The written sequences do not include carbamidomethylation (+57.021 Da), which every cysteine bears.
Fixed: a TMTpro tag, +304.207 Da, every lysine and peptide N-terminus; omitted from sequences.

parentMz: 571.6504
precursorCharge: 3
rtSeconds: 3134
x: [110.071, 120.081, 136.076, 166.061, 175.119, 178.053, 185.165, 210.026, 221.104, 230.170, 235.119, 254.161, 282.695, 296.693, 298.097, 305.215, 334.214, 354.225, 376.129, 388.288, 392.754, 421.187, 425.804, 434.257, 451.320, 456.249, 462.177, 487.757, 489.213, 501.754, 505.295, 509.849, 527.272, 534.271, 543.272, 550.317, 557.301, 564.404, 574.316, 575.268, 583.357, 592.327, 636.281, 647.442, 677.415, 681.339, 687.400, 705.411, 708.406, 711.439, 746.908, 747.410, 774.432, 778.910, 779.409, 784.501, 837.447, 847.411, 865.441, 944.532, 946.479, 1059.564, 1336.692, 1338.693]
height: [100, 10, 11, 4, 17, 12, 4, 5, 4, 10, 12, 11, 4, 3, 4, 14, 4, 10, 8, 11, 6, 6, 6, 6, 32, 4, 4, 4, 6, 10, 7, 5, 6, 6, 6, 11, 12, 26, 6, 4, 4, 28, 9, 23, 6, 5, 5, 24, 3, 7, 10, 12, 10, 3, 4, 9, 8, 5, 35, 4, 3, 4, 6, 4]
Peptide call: EASICHM(ox)LK
Conf.: 0.99
Monoisotopic mass: 1711.9246 Da; Mass error: +2.8 ppm; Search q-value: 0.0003; Species: Mus musculus
Fragment annotation: 110.071 -> immonium H, 298.097 -> int(CH), 305.215 -> cleaved tag, 434.257 -> b1, 451.320 -> y1, 501.754 -> b6++, 505.295 -> b2, 550.317 -> p-CH4SO+++, 564.404 -> y2, 574.316 -> b3-H2O, 575.268 -> b7++, 592.327 -> b3, 647.442 -> y3-CH4SO, 677.415 -> a4, 687.400 -> b4-H2O, 705.411 -> b4, 711.439 -> y3, 784.501 -> y4-CH4SO, 837.447 -> a5, 865.441 -> b5, 944.532 -> y5-CH4SO

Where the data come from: Species in the dataset: Acyrthosiphon pisum and Mus musculus. Conditions of this sample: material: tissue membrane protein fraction (pooled TMT mix of six tissues); tmt channels: kidney, heart, brain, liver, brown adipose tissue, white adipose tissue (2 replicates each), tissue mixture; extract: SDC-ACE enriched de-palmitoylated peptides; method: TMTpro labelling, high pH RP fractionation, Orbitrap Exploris 480, HCD; fraction: high pH fraction 05. Protease used: trypsin. The method of fragmentation was HCD.